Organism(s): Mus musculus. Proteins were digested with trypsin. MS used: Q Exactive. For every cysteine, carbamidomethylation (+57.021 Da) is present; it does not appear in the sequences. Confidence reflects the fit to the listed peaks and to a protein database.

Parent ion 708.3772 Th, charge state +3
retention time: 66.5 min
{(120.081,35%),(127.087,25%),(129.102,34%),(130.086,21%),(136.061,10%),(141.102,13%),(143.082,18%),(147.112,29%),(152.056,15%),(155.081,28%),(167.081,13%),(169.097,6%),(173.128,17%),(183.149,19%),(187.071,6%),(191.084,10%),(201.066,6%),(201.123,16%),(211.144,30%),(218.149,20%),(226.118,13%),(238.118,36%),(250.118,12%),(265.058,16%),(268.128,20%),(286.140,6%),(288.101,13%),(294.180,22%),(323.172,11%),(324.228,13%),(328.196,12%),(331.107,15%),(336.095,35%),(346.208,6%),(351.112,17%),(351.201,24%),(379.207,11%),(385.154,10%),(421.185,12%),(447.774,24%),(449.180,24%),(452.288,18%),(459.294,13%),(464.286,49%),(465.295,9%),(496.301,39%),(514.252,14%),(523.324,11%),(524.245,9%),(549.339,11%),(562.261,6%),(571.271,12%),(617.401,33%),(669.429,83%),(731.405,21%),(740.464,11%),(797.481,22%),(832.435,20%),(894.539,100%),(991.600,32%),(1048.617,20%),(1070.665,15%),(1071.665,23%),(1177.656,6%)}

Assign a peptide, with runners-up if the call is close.
S(ph)PALLPSTVEGPPGAPLLQAK [0.99]

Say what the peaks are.
y9 894.539, y6 669.429, b5-H3PO4 464.286, y10++ 496.301, b3-H3PO4 238.118, b3 336.095, y1-H2O 129.102, y10 991.600, int LP 211.144, y1 147.112, int GP 155.081, int GP-CO 127.087, b4 449.180, b4-H3PO4 351.201, y9++ 447.774, y8 797.481, y1-NH3 130.086, int PST-H2O 268.128, y2 218.149, y11 1048.617, int LP-CO 183.149, int PLLQ 452.288, y2-NH3 201.123, b2 265.058, int PSTVE 514.252, int LLP 324.228, y4 459.294, b2-H3PO4 167.081, int PA-CO 141.102, int PGA 226.118, int PSTVEG 571.271, a4 421.185, y3-H2O 328.196, int PLLQA 523.324, int PPGA 323.172, y7 740.464, int PGAPLL 549.339, int PA 169.097, y12 1177.656, y3 346.208, int PST 286.140, b5 562.261, int EG 187.071

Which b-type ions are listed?
b2, b3, b4 and b5.

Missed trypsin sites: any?
The peptide contains none.